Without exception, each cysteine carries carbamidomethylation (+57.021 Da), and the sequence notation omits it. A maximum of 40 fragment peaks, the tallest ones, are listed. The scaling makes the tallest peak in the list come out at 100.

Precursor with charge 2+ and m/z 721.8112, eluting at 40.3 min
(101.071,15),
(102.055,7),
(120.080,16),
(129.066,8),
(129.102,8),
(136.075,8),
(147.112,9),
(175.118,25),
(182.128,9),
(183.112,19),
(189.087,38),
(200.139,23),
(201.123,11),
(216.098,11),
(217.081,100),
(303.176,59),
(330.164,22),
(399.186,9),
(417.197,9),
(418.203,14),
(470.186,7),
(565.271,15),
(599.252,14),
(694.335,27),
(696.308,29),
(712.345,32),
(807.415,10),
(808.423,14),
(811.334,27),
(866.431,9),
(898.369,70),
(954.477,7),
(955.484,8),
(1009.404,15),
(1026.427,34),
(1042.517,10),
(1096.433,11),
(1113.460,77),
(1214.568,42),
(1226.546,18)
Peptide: SELSQSDMFDQR
Probability: 0.99
Modified residues: none; Monoisotopic mass: 1441.6144 Da; Intensity explained: 73%; Protein: Eukaryotic peptide chain release factor subunit 1 (LOC116304571, A0A6P8ITB5); Location: 238-249; Stretches of unproven order: S1-E2
Fragment ions: b2+ = 217.08, y9+ = 1113.46, y7+ = 898.37, y2+ = 303.18, a2+ = 189.09, y8+ = 1026.43, y5+ = 696.31, y6+ = 811.33, y1+ = 175.12, b3+ = 330.16, internal-LS-H2O = 183.11, y10+ = 1226.55, imm. F = 120.08, y4+ = 565.27, y8-NH3+ = 1009.40, imm. Q = 101.07, y3+ = 418.20, internal-LS = 201.12, internal-SQ = 216.10, y9-NH3+ = 1096.43, b4+ = 417.20, b4-H2O+ = 399.19, imm. E = 102.06

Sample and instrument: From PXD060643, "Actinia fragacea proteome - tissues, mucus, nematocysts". Species of origin: Actinia fragacea. Sample details: material: nematocysts; extract: SDT buffer protein extract, trypsin digest. Peptides were generated by digestion with trypsin. Recorded on Q Exactive HF.